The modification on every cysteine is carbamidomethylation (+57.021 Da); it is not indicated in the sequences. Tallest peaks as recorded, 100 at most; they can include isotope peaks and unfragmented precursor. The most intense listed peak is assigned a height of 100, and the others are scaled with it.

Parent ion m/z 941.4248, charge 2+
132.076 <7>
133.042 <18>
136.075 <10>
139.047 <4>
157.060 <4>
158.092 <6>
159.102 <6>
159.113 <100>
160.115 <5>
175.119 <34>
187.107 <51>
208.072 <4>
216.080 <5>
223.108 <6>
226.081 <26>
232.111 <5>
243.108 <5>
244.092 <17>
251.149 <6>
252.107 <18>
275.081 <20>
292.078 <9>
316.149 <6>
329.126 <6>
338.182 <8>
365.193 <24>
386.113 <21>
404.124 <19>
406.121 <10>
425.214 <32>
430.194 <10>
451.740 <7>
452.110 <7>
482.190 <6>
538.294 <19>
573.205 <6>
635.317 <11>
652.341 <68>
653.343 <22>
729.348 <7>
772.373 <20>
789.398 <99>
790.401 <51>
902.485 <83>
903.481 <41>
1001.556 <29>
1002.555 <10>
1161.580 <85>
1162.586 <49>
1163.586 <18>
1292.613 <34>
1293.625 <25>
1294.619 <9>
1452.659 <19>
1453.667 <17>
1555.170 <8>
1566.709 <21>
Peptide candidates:
1) SVENCMCVLHNLSYR (99%)
Elemental formula: C77H124N24O25S3
Precursor mass error: +1.0 ppm
Bond coverage: 13 of 14
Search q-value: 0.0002
Organism: Homo sapiens
Order not shown by the fragments: S1-V2
Assigned peaks: 133.042 [C(cam) immonium], 136.075 [Y immonium], 158.092 [y1-NH3], 159.113 [a2], 160.115 [a2 iso1], 175.119 [y1], 187.107 [b2], 226.081 [int EN-H2O], 244.092 [int EN], 251.149 [int LH], 252.107 [int HN], 275.081 [int NC], 292.078 [int CM], 316.149 [b3], 338.182 [y2], 365.193 [int LHN], 386.113 [int ENC-H2O], 404.124 [int ENC], 406.121 [int NCM], 425.214 [y3], 430.194 [b4], 451.740 [y7^2], 452.110 [int CMC], 538.294 [y4], 573.205 [b5-NH3], 635.317 [y5-NH3], 652.341 [y5], 653.343 [y5 iso1], 772.373 [y6-NH3], 789.398 [y6], 790.401 [y6 iso1], 902.485 [y7], 903.481 [y7 iso1], 1001.556 [y8], 1002.555 [y8 iso1], 1161.580 [y9], 1162.586 [y9 iso1], 1163.586 [y9 iso2], 1292.613 [y10], 1293.625 [y10 iso1], 1294.619 [y10 iso2], 1452.659 [y11], 1453.667 [y11 iso1], 1566.709 [y12]

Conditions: Sample source (organism): Homo sapiens. Experimental condition: material: skin, inner arm (sun-protected). Cleaved with trypsin. The mass spectrometer was LTQ Orbitrap Velos.